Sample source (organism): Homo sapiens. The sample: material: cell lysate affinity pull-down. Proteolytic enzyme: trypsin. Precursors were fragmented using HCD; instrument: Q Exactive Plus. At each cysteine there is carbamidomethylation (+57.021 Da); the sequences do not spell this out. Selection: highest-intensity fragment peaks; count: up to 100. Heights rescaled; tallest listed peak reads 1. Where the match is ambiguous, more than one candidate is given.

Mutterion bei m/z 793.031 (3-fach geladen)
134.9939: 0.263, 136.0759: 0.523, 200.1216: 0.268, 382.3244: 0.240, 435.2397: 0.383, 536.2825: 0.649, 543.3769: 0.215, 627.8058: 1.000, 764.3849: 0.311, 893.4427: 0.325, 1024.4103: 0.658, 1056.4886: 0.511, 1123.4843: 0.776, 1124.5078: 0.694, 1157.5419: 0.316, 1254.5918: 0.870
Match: KSDQYDTADVPTYEEVTPYR (0.90)
Calculated monoisotopic mass: 2376.0758 Da
Bond coverage: 8 of 19
Protein: MAGUK p55 subfamily member 7 (MPP7, Q5T2T1)
Protein positions: 342-361
Organism: Homo sapiens
Observed mass: 2376.071 Da
Order not fixed by the main ion series: K1-D9, E15-V16, P18-R20
Assignments: immonium Y (136.08), y3 (435.24), y4 (536.28), y10++ (627.81), y6 (764.38), y7 (893.44), b9 (1024.41), y8 (1056.49), b10 (1123.48), y9 (1157.54), y10 (1254.59)